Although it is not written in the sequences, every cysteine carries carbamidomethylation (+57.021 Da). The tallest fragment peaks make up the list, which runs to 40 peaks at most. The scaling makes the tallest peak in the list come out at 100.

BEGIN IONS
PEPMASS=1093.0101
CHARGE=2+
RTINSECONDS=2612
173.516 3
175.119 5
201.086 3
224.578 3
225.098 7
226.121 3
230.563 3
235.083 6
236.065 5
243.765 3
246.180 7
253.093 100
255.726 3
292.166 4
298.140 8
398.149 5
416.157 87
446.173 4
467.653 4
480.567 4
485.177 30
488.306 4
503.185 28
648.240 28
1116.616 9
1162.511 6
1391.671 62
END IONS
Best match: DHYSYKPAETSMSAEELVK
Confidence in the match: probable, 90%
Mods: none
Elemental formula: C95H145N23O34S
Calculated mass: 2184.0045 Da
Precursor mass error: +0.5 ppm
Backbone bonds with an ion: 6 of 18
Observed mass: 2184.006 Da
Residues whose order the peaks leave open: D1-H2, Y5-K6, P7-E15, E16-L17, V18-K19
Fragment annotation:
201.086: int AE
225.098: a2
235.083: b2-H2O
246.180: y2
253.093: b2
292.166: int YK
298.140: int PAE
398.149: b3-H2O
416.157: b3
485.177: b4-H2O
488.306: y4
503.185: b4
648.240: b5-H2O
1391.671: y13

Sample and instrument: Recorded for this sample: organism: Bacillus sp. Protease: trypsin.